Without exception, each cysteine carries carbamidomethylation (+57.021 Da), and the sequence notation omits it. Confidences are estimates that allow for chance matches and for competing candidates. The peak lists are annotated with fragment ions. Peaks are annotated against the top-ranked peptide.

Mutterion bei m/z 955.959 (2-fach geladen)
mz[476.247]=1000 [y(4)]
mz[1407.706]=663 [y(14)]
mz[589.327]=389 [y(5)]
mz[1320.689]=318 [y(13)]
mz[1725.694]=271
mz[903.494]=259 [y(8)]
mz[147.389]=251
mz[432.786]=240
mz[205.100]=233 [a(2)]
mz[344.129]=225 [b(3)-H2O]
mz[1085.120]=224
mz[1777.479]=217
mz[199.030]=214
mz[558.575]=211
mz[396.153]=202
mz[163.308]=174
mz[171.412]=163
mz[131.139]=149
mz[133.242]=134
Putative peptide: MTEAASSSGSVNTVISQNK (confidence 0.90)
Chemical formula: C76H131N23O32S
Bond coverage: 5 of 18
Neutral mass: 1909.903 Da

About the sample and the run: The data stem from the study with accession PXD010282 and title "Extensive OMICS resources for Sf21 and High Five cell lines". The study's record names Spodoptera frugiperda and Trichoplusia ni. Sample conditions: strain: High Five; material: cells; extract: tryptic peptides, high pH reversed-phase prefractionated; method: MaxQuant Andromeda peak list, HCD FTMS. enzyme=trypsin. Processing: isotope clusters collapsed and converted to charge 1; other peaks left as measured.